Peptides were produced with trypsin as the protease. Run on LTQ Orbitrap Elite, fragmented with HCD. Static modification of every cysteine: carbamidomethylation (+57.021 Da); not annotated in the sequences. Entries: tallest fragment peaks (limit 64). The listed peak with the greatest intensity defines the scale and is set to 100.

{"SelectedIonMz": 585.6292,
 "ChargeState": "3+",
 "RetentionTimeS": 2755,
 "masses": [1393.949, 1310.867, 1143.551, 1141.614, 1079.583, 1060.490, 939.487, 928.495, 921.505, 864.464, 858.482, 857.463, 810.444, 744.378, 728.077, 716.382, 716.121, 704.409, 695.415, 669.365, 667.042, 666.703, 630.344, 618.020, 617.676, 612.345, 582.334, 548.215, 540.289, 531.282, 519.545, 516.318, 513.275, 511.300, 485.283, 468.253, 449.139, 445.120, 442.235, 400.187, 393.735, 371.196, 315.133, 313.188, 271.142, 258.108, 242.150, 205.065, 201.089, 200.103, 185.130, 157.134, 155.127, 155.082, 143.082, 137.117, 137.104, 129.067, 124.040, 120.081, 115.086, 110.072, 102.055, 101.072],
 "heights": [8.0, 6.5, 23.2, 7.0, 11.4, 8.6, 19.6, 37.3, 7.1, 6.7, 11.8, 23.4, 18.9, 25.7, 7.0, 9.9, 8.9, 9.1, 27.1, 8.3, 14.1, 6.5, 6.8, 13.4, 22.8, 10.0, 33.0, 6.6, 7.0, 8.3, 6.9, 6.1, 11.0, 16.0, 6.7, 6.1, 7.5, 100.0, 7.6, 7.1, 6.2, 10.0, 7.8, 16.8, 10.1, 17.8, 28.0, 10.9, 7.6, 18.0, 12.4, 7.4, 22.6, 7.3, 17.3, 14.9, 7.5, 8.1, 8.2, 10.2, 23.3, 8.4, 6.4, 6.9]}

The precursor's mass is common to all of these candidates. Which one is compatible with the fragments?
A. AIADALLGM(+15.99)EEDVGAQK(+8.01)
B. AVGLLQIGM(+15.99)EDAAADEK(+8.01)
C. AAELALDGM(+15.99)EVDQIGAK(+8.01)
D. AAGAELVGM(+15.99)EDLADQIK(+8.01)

Which one? D, AAGAELVGM(+15.99)EDLADQIK(+8.01). b and y ions with a match: 4 for A, 4 for B, 2 for C and 14 for D.

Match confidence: confident
Assigned peaks: 101.072 Imm-Q | 102.055 Imm-E | 115.086 a(2) | 137.117 y(1)-H2O | 143.082 b(2) | 155.127 y(1) | 200.103 b(3) | 258.108 int GAE | 271.142 b(4) | 315.133 int ADQ | 371.196 int GAEL | 400.187 b(5) | 449.139 int GM(+15.99)ED | 511.300 y(4) | 513.275 b(6) | 582.334 y(5) | 612.345 b(7) | 669.365 b(8) | 695.415 y(6) | 810.444 y(7) | 939.487 y(8) | 1143.551 y(10)